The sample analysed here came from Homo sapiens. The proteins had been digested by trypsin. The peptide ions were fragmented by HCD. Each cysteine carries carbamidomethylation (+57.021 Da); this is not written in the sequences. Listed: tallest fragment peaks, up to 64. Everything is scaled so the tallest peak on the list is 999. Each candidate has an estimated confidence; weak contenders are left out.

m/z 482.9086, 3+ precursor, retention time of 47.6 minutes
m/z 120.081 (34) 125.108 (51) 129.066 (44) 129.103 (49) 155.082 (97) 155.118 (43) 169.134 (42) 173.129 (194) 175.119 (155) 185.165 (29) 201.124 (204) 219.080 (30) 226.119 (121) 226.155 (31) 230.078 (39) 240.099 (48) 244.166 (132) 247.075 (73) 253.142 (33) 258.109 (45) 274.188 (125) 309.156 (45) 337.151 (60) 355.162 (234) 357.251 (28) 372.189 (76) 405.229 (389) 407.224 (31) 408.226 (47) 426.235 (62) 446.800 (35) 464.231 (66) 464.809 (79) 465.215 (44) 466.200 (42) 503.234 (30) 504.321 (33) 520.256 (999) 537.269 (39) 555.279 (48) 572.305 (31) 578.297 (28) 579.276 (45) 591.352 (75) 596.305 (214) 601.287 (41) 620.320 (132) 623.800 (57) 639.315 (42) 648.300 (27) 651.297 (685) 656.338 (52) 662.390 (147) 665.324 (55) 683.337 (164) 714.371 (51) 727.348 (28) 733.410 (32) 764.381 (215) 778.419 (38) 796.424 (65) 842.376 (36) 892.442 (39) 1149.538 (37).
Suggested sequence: LSPGAQ[+0.9840]QLMDMVR
Match probability: 98%
Could also be: none close
Mods: deamidation on Q6
Formula: C60H103N17O20S2
Monoisotopic mass: 1445.7007 Da
Precursor mass error: +2.3 ppm
Matched intensity: 71%
Bond coverage: 10 of 12
Source protein: ATPase PAAT (PAAT, Q9H8K7)
Protein positions: 200-212
Precursor neutral mass: 1445.704 Da
Residues the ladder does not order: L1-S2, G4-A5
Explained peaks:
* 129.066 = int(GA)
* 155.082 = int(PG)
* 173.129 = a2+
* 175.119 = y1+
* 201.124 = b2+
* 219.080 = int(MD-CO)
* 226.119 = int(PGA)
* 247.075 = int(MD)
* 258.109 = int(Q[+0.9840]Q)
* 274.188 = y2+
* 355.162 = int(PGAQ[+0.9840])
* 405.229 = y3+
* 408.226 = b5-H2O+
* 426.235 = b5+
* 503.234 = y4-NH3+
* 520.256 = y4+
* 537.269 = b6-H2O+
* 555.279 = b6+
* 596.305 = int(PGAQ[+0.9840]QL)
* 623.800 = y11++
* 651.297 = y5+
* 665.324 = b7-H2O+
* 683.337 = b7+
* 764.381 = y6+
* 778.419 = b8-H2O+
* 796.424 = b8+
* 892.442 = y7+
* 1149.538 = y10+